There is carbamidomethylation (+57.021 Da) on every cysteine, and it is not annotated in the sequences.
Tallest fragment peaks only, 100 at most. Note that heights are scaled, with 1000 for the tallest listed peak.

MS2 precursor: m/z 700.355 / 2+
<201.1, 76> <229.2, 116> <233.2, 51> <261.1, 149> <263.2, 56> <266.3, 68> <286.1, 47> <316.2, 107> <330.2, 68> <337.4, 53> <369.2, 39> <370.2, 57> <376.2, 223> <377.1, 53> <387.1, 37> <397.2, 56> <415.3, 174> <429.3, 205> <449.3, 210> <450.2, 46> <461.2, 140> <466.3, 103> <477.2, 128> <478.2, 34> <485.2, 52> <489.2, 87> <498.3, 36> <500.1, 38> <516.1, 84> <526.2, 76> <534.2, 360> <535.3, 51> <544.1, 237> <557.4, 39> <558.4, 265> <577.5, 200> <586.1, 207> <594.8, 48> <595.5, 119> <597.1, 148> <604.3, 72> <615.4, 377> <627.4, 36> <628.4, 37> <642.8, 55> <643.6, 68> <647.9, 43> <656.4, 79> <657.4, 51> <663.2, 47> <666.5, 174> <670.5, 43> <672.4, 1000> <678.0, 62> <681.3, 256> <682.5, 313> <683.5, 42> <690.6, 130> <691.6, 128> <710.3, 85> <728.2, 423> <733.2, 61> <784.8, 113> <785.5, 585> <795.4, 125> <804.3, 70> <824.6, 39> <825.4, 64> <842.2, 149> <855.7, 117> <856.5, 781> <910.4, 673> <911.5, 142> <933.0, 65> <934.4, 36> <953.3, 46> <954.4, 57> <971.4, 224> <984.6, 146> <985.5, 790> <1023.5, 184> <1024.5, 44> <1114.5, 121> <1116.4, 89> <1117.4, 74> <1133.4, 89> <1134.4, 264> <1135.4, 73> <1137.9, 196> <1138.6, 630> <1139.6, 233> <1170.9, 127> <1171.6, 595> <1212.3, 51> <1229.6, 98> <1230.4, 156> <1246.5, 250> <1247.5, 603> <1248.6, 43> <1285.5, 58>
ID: DLGEEALNEYLK[Label:13C(6)]
Posterior probability: 99%
Molecular formula: C55[13C]6H96N14O23 | Monoisotopic mass: 1398.6974 Da | Backbone bonds with an ion: 10 of 11
Assignments:
201.1	a2
229.2	b2
266.3	y2
286.1	b3
397.2	b4-H2O
415.3	b4
429.3	y3
526.2	b5-H2O
544.1	b5
558.4	y4
577.5	y10-H2O²⁺
615.4	b6
672.4	y5
710.3	b7-H2O
728.2	b7
785.5	y6
825.4	b8-NH3
856.5	y7
954.4	b9-NH3
971.4	b9
985.5	y8
1114.5	y9
1134.4	b10
1135.4	b10 13C
1171.6	y10
1229.6	b11-H2O
1247.5	b11
1248.6	b11 13C

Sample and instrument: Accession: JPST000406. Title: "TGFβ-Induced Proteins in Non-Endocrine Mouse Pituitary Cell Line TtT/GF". Species: Mus musculus. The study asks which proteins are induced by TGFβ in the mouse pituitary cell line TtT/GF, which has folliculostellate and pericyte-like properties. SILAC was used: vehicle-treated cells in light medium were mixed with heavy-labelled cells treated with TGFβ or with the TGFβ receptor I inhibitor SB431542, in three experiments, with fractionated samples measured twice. Conditions of this sample: strain: TtT/GF; material: cultured cells; silac mix: vehicle (light) and TGFβ (heavy); fraction: fraction 1. Protease: trypsin. These spectra were measured on LTQ Orbitrap. Fragment m/z values are accurate only to about 0.5.